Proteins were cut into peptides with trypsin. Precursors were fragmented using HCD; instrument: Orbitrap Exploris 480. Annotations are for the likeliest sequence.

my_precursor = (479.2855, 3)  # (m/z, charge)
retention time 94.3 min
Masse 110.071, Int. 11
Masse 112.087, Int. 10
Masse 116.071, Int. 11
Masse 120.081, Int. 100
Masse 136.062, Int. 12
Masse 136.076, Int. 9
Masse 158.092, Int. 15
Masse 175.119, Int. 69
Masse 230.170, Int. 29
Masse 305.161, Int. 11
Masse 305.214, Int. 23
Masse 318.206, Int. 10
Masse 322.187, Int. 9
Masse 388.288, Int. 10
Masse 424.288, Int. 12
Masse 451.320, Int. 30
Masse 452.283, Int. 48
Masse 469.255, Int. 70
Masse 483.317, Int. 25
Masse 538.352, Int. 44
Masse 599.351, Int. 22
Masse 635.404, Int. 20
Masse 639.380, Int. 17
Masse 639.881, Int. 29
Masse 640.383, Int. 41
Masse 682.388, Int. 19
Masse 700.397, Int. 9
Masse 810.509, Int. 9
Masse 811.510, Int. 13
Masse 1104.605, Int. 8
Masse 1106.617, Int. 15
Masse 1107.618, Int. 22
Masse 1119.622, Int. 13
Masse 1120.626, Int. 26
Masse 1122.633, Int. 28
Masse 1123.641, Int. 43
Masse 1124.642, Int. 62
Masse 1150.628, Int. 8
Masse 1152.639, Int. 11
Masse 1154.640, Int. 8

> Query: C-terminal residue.
Lysine, K.

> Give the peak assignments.
451.320 y1
538.352 y2
635.404 y3
318.206 y3 2+
452.283 b1
599.351 b2
700.397 b3
682.388 b3-H2O
424.288 a1
120.081 imm. F
305.214 intact tag

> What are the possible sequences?
(+304.21)-FFTTPSK(+304.21) (confidence 99%)

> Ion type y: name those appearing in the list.
y1, y2 and y3.

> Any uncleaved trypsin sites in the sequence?
No.

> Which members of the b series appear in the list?
b1, b2 and b3.

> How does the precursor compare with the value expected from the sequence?
The calculated m/z is 479.2862, so the error is -1.5 ppm.